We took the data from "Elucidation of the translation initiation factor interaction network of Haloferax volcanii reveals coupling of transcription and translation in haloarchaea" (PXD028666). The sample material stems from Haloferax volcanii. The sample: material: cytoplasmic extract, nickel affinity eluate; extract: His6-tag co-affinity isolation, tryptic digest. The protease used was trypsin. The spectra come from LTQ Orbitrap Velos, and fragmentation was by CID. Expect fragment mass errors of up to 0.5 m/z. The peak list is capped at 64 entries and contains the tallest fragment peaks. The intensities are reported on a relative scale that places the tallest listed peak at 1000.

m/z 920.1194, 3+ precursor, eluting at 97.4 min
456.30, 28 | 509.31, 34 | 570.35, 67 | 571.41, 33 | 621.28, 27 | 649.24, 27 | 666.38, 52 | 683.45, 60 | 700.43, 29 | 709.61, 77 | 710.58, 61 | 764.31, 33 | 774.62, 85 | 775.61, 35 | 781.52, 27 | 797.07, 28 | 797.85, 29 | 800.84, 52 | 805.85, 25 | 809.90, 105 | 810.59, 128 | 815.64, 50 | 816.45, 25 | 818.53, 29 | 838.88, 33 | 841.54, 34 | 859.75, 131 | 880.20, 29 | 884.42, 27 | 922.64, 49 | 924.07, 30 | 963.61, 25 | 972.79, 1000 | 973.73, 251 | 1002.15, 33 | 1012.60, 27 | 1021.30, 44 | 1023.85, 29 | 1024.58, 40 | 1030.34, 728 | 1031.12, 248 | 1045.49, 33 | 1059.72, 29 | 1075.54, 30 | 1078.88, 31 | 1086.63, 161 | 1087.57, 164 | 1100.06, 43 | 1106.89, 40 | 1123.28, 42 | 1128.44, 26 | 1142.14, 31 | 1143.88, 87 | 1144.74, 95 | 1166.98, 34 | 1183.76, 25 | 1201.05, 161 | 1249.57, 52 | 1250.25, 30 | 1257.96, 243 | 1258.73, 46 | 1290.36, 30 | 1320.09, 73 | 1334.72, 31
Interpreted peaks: 972.79 is y18^2+, 1030.34 is y19^2+, 1257.96 is y23^2+, 1201.05 is y22^2+, 1086.63 is y20^2+, 859.75 is y16^2+, 809.90 is y15^2+, 1143.88 is y21^2+, 774.62 is y14^2+, 924.07 is y17^2+, 700.43 is b6
Ranking:
1. MLNNNLDPEVAERPEDLVVYGGTGR [99%]
Mods: none | Molecular formula: C117H188N34O41S | Monoisotopic mass: 2757.3392 Da | Mass error: -1.0 ppm | Explained intensity: 51% | Bonds covered: 10 of 24 | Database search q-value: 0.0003 | Protein: Probable urocanate hydratase (hutU, A0A8T5CG16)